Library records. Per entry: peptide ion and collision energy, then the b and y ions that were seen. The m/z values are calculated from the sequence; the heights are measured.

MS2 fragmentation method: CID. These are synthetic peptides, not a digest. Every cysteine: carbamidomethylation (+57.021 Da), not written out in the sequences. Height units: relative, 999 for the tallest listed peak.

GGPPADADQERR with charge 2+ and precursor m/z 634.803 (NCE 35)
(212.103,70) b3
(309.156,40) b4
(331.220,340) y2
(380.193,70) b5
(387.696,999) y6 2+
(445.210,60) y7 2+
(460.263,10) y3
(495.220,410) b6
(529.255,60) y9 2+
(547.747,170) b11 2+
(566.257,70) b7
(577.781,420) y10 2+
(588.321,989) y4
(606.292,80) y11 2+
(681.284,400) b8
(703.348,50) y5
(774.385,809) y6
(889.412,30) y7
(938.385,200) b10
(960.449,20) y8
(1057.502,50) y9
(1094.486,150) b11

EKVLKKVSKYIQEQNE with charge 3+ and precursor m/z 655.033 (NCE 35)
(258.145,82) b2
(357.213,113) b3
(390.162,41) y3
(456.797,31) b8 2+
(470.297,51) b4
(519.205,41) y4
(520.845,72) b9 2+
(526.256,72) y8 2+
(569.772,165) y9 2+
(598.392,72) b5
(602.377,31) b10 2+
(619.307,51) y10 2+
(647.263,165) y5
(683.354,433) y11 2+
(726.487,21) b6
(747.402,525) y12 2+
(760.347,41) y6
(787.469,41) b13 2+
(803.944,793) y13 2+
(825.556,10) b7
(851.499,21) b14 2+
(853.478,999) y14 2+
(912.588,41) b8
(917.525,41) y15 2+
(923.411,10) y7
(1051.505,155) y8

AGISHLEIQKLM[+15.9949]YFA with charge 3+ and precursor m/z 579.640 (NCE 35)
(237.123,34) y2
(400.187,34) y3
(411.229,23) b8 2+
(466.241,23) b5
(475.259,45) b9 2+
(515.276,34) y8 2+
(539.306,23) b10 2+
(547.222,11) y4
(595.848,23) b11 2+
(660.306,23) y5
(669.366,136) b12 2+
(708.367,45) b7
(748.384,23) y12 2+
(750.898,999) b13 2+
(788.401,34) y6
(804.926,23) y13 2+
(821.452,34) b8
(824.432,693) b14 2+
(916.460,23) y7
(949.510,45) b9

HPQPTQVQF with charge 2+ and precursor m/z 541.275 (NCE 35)
(166.086,50) y1
(235.119,40) b2
(294.145,160) y2
(345.172,50) b6 2+
(363.178,40) b3
(393.213,80) y3
(394.706,529) b7 2+
(458.735,999) b8 2+
(521.272,20) y4
(561.278,20) b5
(689.337,350) b6
(719.372,40) y6
(788.405,360) b7
(847.431,30) y7
(916.464,180) b8

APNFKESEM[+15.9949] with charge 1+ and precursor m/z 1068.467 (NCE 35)
(430.208,110) b4
(558.303,260) b5
(639.265,130) y5
(687.346,320) b6
(774.378,200) b7
(786.334,230) y6
(900.377,240) y7
(903.421,999) b8
(997.430,50) y8

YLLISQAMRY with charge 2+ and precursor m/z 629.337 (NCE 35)
(182.081,30) y1
(277.155,420) b2
(338.182,320) y2
(390.239,490) b3
(469.223,210) y3
(491.263,130) y8 2+
(503.323,250) b4
(538.800,869) b9 2+
(540.260,220) y4
(547.805,40) y9 2+
(590.355,90) b5
(668.318,170) y5
(718.413,70) b6
(755.350,999) y6
(789.451,100) b7
(868.435,450) y7
(920.491,140) b8
(981.519,470) y8
(1076.592,140) b9
(1094.603,10) y9

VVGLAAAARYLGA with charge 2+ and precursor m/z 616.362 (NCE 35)
(199.144,20) b2
(256.166,30) b3
(260.160,30) y3
(369.250,40) b4
(405.253,70) b9 2+
(423.224,90) y4
(440.287,100) b5
(486.785,410) b10 2+
(488.782,30) y10 2+
(511.324,120) b6
(517.293,60) y11 2+
(543.327,999) b11 2+
(566.827,30) y12 2+
(571.838,350) b12 2+
(579.325,190) y5
(582.361,160) b7
(650.362,220) y6
(653.398,90) b8
(721.399,200) y7
(792.436,190) y8
(809.499,200) b9
(863.473,200) y9
(972.562,430) b10
(976.557,10) y10
(1033.579,60) y11
(1085.647,140) b11

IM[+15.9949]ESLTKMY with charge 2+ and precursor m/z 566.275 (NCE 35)
(182.081,370) y1
(261.127,383) b2
(271.636,14) y4 2+
(313.122,342) y2
(328.178,82) y5 2+
(390.169,178) b3
(410.218,123) b7 2+
(436.215,41) y7 2+
(441.217,274) y3
(475.738,712) b8 2+
(477.201,137) b4
(509.733,780) y8 2+
(542.264,452) y4
(590.285,137) b5
(655.348,205) y5
(691.333,178) b6
(742.380,315) y6
(819.428,534) b7
(871.423,999) y7
(950.469,588) b8
(1018.458,110) y8

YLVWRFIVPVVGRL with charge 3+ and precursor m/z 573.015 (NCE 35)
(277.155,50) b2
(320.711,639) y6 2+
(345.224,70) y3
(370.245,110) y7 2+
(376.223,20) b3
(426.787,20) y8 2+
(444.293,230) y4
(489.782,310) b7 2+
(500.321,40) y9 2+
(539.316,589) b8 2+
(543.361,130) y5
(562.302,150) b4
(587.842,40) b9 2+
(637.376,60) b10 2+
(640.414,999) y6
(671.411,180) y11 2+
(686.911,60) b11 2+
(715.421,20) b12 2+
(718.404,30) b5
(720.946,440) y12 2+
(739.482,150) y7
(777.488,20) y13 2+
(793.472,40) b13 2+
(852.567,50) y8
(865.472,10) b6
(978.556,90) b7
(1077.624,300) b8

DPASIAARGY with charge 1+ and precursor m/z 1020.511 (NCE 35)
(782.416,20) b8
(808.431,20) y8
(839.437,10) b9
(905.484,999) y9

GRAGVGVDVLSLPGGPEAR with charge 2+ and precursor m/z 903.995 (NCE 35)
(472.251,10) y4
(498.278,10) b6
(529.273,20) y5
(586.294,10) y6
(597.347,30) b7
(683.347,320) y7
(712.374,939) b8
(761.915,10) y16 2+
(781.420,10) b17 2+
(796.431,60) y8
(797.433,30) y17 2+
(811.442,40) b9
(875.484,20) y18 2+
(883.463,160) y9
(924.526,50) b10
(996.547,120) y10
(1011.558,50) b11
(1095.616,999) y11
(1124.642,240) b12
(1210.643,110) y12
(1278.716,40) b14
(1309.711,20) y13
(1335.738,60) b15
(1366.733,90) y14
(1465.801,10) y15
(1522.822,30) y16
(1561.833,230) b17
(1593.859,70) y17
(1632.870,60) b18

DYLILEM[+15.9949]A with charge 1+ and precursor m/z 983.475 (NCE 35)
(366.133,40) y3
(392.182,50) b3
(479.217,410) y4
(505.266,160) b4
(592.301,200) y5
(618.350,290) b5
(705.385,170) y6
(747.392,909) b6
(868.448,30) y7
(894.428,999) b7

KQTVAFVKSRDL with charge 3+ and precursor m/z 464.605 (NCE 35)
(309.682,97) y5 2+
(359.216,97) y6 2+
(403.230,16) y3
(432.751,81) y7 2+
(468.269,32) y8 2+
(490.262,419) y4
(517.803,97) y9 2+
(528.314,81) b5
(568.327,580) y10 2+
(573.343,32) b10 2+
(618.357,387) y5
(630.857,32) b11 2+
(632.356,999) y11 2+
(675.382,161) b6
(717.425,97) y6
(774.451,113) b7
(864.494,32) y7
(935.531,32) y8